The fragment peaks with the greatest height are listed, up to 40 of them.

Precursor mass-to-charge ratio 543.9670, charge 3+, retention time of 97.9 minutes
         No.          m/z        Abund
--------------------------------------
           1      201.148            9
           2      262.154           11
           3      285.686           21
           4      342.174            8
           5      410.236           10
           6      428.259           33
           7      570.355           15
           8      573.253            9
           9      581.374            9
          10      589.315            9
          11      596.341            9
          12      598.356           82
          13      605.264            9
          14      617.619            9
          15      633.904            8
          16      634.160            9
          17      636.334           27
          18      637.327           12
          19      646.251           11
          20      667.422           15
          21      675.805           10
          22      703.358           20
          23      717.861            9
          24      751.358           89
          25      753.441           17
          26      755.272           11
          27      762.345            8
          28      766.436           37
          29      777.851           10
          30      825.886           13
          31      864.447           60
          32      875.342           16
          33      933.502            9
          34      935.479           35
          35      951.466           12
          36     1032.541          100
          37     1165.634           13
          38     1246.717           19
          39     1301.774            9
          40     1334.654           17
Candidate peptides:
#1 GLKEGIPALDNFLDK, probability 90%
Mods: none; Chemical formula: C74H120N18O23; Precursor error: +1.1 ppm; Intensity explained: 52%; Bond coverage: 5 of 14; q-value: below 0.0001; From protein: Elongation factor 2 (EEF2, P13639); Protein positions: 843-857; Neutral mass: 1628.879 Da; Order taken from the database: G1-I6, N11-K15
Marked peaks: 410.236 b4-H2O; 598.356 b6; 636.334 y5; 751.358 y6; 766.436 b8; 864.447 y7; 935.479 y8; 1032.541 y9

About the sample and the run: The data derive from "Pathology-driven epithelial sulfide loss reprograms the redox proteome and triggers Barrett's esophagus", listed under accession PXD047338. Species: Homo sapiens. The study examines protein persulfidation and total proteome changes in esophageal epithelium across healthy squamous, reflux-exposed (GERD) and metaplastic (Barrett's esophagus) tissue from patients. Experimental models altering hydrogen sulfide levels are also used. Biopsies lysed in HEN buffer with NBF-Cl; persulfidated proteins enriched (dimedone-based switch) or total proteome after methanol/chloroform precipitation; trypsin digestion, HLB desalting; nanoLC C18 gradient, timsTOF Pro 2 PASEF DDA; PEAKS Online. The sample: material: esophageal biopsy. For digestion, trypsin was used. Analysis was carried out on timsTOF Pro 2.